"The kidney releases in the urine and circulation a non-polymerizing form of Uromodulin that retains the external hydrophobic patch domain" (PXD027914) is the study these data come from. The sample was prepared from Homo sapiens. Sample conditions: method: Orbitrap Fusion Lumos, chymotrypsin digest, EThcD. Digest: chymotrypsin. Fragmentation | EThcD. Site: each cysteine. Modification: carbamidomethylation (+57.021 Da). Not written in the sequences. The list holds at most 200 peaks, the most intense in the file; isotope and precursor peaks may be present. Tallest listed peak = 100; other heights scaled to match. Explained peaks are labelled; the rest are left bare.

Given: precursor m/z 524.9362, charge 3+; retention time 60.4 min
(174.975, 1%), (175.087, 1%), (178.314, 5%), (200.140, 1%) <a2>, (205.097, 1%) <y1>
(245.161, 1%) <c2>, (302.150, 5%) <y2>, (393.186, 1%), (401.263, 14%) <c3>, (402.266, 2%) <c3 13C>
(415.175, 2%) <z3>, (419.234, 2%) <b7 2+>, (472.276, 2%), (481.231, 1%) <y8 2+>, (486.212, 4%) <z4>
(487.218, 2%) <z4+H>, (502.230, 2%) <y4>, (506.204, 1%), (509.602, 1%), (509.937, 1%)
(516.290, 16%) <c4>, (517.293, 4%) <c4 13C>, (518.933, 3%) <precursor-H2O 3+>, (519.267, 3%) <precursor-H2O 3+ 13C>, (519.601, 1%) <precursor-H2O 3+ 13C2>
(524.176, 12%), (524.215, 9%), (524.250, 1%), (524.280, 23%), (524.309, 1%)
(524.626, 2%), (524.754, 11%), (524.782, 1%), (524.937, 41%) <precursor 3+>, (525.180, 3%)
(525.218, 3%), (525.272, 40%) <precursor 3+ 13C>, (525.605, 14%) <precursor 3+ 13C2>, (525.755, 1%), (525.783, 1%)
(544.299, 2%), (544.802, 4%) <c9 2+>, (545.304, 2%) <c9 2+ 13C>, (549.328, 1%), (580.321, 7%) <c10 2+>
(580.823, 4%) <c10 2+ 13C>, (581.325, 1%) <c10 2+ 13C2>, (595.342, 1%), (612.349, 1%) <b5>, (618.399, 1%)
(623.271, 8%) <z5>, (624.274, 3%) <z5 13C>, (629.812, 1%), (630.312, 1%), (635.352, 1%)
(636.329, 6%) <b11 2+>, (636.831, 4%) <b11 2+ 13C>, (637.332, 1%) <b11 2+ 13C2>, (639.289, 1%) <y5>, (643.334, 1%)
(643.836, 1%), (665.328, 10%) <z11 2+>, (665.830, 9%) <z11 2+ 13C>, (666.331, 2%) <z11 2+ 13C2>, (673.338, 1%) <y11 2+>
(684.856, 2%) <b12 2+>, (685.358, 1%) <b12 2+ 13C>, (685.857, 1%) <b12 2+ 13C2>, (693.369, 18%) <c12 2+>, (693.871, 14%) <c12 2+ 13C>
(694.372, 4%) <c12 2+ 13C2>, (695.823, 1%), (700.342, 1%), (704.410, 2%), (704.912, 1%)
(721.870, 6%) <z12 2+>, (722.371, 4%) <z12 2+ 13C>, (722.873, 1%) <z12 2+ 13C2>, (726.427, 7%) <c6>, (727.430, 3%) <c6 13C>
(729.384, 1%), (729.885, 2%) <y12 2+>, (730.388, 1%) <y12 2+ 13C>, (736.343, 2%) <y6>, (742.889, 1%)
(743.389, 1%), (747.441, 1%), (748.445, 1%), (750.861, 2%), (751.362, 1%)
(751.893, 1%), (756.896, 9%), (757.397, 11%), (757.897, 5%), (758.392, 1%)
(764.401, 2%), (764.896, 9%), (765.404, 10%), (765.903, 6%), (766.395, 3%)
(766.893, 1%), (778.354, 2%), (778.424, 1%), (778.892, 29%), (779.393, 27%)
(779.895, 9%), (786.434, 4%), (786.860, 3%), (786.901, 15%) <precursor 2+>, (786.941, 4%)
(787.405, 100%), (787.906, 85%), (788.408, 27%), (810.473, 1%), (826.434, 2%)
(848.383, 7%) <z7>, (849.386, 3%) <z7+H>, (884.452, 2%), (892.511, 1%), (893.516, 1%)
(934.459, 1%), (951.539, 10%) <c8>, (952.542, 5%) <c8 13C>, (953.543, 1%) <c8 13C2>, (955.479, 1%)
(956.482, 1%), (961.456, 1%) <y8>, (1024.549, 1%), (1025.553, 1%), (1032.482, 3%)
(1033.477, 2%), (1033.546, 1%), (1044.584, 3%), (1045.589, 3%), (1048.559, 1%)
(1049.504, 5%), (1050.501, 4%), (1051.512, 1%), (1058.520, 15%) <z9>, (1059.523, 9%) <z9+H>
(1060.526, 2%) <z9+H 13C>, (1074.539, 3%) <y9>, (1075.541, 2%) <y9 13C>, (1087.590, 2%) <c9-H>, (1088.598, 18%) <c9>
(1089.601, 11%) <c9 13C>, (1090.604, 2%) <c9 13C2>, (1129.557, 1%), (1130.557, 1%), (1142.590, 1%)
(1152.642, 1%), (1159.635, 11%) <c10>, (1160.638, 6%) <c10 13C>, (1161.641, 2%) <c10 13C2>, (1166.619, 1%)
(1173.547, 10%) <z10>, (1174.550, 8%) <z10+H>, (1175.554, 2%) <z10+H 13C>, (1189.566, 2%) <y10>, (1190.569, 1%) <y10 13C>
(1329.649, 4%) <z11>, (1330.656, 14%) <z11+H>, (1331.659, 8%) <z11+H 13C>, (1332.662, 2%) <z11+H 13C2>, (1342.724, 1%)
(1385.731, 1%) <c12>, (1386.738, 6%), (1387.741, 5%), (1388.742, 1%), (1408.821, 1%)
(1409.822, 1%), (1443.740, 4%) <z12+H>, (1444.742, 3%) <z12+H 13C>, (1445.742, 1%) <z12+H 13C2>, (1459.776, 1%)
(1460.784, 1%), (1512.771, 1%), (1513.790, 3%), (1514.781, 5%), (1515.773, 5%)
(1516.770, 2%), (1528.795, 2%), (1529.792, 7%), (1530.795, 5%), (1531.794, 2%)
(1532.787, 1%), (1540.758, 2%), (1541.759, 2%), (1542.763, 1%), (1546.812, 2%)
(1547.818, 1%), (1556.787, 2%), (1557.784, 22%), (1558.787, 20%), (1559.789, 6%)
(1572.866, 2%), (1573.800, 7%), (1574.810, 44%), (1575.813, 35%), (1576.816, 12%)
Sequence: NLRDIPQPHAEPW
Confidence: secure
Modifications: none
Chemical formula: C71H105N21O20
Explained intensity: 41%
Bond coverage: 12 of 12
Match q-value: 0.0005
Protein: Sex hormone-binding globulin (SHBG, P04278)
Residues: 236-248
Protein's organism: Homo sapiens
Precursor neutral mass: 1571.787 Da
Stretches of unproven order: none